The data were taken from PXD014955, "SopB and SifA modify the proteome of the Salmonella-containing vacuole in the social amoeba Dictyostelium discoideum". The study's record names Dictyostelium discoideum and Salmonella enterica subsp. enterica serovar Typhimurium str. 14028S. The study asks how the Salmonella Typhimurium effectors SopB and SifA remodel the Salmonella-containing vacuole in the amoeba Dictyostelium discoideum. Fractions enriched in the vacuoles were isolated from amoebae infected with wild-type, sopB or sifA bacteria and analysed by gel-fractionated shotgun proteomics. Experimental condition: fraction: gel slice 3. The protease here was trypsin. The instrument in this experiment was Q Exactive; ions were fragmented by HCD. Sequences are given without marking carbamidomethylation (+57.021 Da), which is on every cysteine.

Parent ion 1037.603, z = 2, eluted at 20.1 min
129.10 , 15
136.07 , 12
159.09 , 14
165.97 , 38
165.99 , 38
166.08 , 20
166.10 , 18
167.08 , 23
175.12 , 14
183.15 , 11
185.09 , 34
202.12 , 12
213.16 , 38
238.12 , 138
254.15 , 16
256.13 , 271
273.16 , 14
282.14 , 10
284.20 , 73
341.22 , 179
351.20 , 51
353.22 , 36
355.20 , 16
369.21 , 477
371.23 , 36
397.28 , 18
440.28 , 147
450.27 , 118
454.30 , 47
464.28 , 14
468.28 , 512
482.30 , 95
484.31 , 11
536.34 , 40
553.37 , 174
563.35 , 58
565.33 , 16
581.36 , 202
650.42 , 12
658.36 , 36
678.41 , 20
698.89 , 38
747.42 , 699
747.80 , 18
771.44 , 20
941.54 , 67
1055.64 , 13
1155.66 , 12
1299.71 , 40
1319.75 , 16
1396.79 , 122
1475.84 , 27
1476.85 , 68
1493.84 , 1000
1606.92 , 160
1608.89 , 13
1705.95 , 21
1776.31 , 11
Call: PSALVLPPGSTIGILGGGQLAR (0.99)
Chemical formula: C93H160N26O27
Cleavages seen: 10 of 21
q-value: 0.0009
Protein: Bifunctional purine synthesis protein purC/E (purC/E, Q54QE4)
Location: 621-642
Order not fixed by the main ion series: P1-S2, P8-I12, G13-I14, G16-A21
Peak labels:
- 175.12: y1
- 658.36: y7
- 771.44: y8
- 941.54: y10
- 1396.79: y15
- 698.89: y15^2+
- 1493.84: y16
- 747.42: y16^2+
- 1606.92: y17
- 185.09: b2
- 256.13: b3
- 369.21: b4
- 468.28: b5
- 581.36: b6
- 678.41: b7
- 1475.84: y16-H2O
- 167.08: b2-H2O
- 238.12: b3-H2O
- 351.20: b4-H2O
- 450.27: b5-H2O
- 563.35: b6-H2O
- 341.22: a4
- 440.28: a5
- 553.37: a6
- 650.42: a7
- 213.16: internal-LV
- 284.20: internal-ALV
- 371.23: internal-SALV
- 397.28: internal-ALVL